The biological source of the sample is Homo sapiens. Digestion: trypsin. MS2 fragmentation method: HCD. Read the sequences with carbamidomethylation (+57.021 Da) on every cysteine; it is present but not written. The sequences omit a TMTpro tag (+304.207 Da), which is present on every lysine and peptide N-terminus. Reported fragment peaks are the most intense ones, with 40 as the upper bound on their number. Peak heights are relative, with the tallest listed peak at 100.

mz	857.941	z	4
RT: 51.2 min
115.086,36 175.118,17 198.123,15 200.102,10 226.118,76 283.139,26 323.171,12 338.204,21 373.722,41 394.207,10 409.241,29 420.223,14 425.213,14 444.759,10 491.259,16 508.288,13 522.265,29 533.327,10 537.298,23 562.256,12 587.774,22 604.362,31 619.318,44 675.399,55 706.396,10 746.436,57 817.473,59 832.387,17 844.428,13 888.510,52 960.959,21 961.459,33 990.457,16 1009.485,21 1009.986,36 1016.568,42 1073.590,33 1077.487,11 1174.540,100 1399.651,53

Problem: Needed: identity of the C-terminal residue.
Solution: Arginine, R.

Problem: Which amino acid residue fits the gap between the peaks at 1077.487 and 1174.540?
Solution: They sit 97.053 apart, and that matches proline (P) (residue mass 97.053).

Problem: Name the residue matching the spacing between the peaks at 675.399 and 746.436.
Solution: The spacing of 71.037 matches alanine (A), whose residue mass is 71.037.

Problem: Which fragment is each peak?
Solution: 175.118 (y1), 198.123 (internal-PQ-CO), 200.102 (internal-AQ), 226.118 (internal-PQ), 283.139 (internal-QGP), 323.171 (internal-PPQ), 394.207 (internal-PPQA), 420.223 (internal-PPPQ), 425.213 (internal-PQAQ), 491.259 (internal-PPPQA), 522.265 (internal-PPQAQ), 533.327 (b2), 562.256 (y5), 587.774 (y13++), 604.362 (b3), 619.318 (internal-PPPQAQ), 675.399 (b4), 746.436 (b5), 817.473 (b6), 832.387 (y9), 888.510 (b7), 960.959 (y20++), 961.459 (y20++ 13C), 990.457 (y11), 1009.485 (y21++), 1009.986 (y21++ 13C), 1016.568 (b8), 1073.590 (b9), 1077.487 (y12), 1174.540 (y13), 1399.651 (y15)

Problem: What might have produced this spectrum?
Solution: DLAAAAAQGPQLPPPQAQPQPSGTGGGVSGQDR (firm, 99%)

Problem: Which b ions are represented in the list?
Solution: b2, b3, b4, b5, b6, b7, b8 and b9.

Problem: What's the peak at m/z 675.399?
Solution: The signal at m/z 675.399 corresponds to b4, namely the first 4 residues (DLAA), charge 1+.

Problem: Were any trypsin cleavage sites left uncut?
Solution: Count: 0.

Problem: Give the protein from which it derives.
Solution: Interferon regulatory factor 2-binding protein 1 (IRF2BP1, Q8IU81), residues 79 to 111.